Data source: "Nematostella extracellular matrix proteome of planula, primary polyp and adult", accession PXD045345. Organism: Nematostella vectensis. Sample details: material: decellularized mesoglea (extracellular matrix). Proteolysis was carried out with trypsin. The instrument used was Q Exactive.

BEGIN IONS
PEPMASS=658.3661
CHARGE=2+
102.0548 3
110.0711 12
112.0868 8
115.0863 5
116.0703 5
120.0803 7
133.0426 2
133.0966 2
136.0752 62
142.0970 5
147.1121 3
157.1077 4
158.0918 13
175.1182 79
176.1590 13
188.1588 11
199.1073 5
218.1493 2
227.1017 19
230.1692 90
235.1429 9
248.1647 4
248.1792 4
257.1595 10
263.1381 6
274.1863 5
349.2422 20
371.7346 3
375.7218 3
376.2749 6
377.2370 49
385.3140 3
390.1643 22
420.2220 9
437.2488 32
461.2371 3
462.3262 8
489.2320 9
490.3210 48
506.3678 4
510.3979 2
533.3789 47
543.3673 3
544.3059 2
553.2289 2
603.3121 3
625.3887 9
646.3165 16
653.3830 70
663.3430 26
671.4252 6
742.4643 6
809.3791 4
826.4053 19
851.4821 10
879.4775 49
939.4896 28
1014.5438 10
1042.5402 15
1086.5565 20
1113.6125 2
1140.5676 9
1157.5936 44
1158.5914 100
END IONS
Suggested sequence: [+229.1629]-FLYPEYVR - 99%
Modifications: a TMT 6/10/11-plex tag on the N-terminus
Chemical formula: C62[13C]4H95N12[15N]O15
Bond coverage: 6 of 7
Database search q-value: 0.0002
From protein: Bifunctional lysine-specific demethylase and histidyl-hydroxylase (NEMVEDRAFT_v1g216486, A7SRW4)
Protein positions: 116-123
Observed mass: 1314.718 Da
Fragment ions: whole tag at 230.1692; y1 at 175.1182; b3 at 653.3830; Imm-Y at 136.0752; b5 at 879.4775; b1 at 377.2370; b2 at 490.3210; y3 at 437.2488; y7 at 939.4896; y5 at 663.3430; YPE internal at 390.1643; a1 at 349.2422; y6 at 826.4053; PE internal at 227.1017; y5-NH3 at 646.3165; b6 at 1042.5402; y1-NH3 at 158.0918; a6 at 1014.5438; y2-NH3 at 257.1595; a5 at 851.4821; YV-CO internal at 235.1429; y3-NH3 at 420.2220; PEYV internal at 489.2320; a3 at 625.3887; Imm-R-NH3 at 112.0868; a2 at 462.3262; Imm-F at 120.0803; YV internal at 263.1381; PE-CO internal at 199.1073; y2 at 274.1863; y6-NH3 at 809.3791; y1-H2O at 157.1077; Imm-E at 102.0548; YPEY internal at 553.2289